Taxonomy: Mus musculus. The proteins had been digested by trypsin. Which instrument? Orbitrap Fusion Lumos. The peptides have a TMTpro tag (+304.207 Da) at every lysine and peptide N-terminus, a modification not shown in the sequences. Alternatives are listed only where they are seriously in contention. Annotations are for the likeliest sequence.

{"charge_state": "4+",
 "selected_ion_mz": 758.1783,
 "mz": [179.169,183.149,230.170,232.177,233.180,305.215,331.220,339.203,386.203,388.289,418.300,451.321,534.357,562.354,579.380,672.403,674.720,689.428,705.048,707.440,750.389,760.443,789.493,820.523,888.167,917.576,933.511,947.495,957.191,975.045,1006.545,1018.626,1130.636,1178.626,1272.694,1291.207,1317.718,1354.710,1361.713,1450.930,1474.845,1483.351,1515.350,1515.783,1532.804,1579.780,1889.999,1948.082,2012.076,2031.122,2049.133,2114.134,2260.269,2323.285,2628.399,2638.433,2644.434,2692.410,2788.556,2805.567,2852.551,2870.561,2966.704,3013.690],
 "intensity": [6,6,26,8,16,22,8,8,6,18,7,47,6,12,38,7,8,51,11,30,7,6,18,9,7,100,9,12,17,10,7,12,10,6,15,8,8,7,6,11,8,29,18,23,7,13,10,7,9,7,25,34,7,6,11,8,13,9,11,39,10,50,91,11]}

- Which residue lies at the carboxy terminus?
  Lysine, K.

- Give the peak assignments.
  y1 (451.321), y2 (579.380), y3 (707.440), y4 (820.523), y5 (917.576), y6 (1018.626), y7 (1450.930), b1 (418.300), b3 (689.428), b11 (1579.780), b12 (2012.076), b12++ (1006.545), b13+++ (705.048), b15 (2323.285), y2-NH3 (562.354), b3-NH3 (672.403), b5-NH3 (947.495), b9-CH4SO (1272.694), b11-CH4SO (1515.783), b12-CH4SO (1948.082), b13-CH4SO (2049.133), prec++ (1515.350), internal-PLQ (339.203), intact tag (305.215)

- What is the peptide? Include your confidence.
  1) IRDQM[+15.9949]AATEQDKTPLQQK, 99%

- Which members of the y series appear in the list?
  y1, y2, y3, y4, y5, y6 and y7.

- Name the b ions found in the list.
  b1, b3, b11, b12, b13 and b15.

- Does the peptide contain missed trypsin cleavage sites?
  2 left uncut: after R2 and K12.